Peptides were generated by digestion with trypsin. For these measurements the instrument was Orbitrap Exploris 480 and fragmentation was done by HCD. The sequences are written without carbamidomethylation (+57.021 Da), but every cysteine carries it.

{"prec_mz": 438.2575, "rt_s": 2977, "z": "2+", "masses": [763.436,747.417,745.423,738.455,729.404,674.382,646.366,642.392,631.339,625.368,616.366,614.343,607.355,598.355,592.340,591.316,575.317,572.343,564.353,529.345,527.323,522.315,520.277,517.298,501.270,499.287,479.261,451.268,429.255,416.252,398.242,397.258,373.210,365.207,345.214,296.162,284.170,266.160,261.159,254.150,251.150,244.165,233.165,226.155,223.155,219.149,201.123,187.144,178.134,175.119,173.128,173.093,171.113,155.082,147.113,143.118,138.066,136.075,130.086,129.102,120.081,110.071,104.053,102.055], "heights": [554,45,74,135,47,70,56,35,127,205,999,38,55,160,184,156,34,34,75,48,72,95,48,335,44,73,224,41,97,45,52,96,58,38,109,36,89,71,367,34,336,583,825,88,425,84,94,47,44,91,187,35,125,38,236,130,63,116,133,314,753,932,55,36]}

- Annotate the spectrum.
  147.113: y1 | 284.170: y2 | 397.258: y3 | 625.368: y5 | 738.455: y6 | 251.150: b2 | 479.261: b4 | 592.340: b5 | 729.404: b6 | 365.207: b6++ | 129.102: y1-H2O | 130.086: y1-NH3 | 266.160: y2-H2O | 607.355: y5-H2O | 223.155: a2 | 451.268: a4 | 564.353: a5 | 429.255: parent-H2O++ | 110.071: H immonium

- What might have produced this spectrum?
  HIIDLHK (0.95)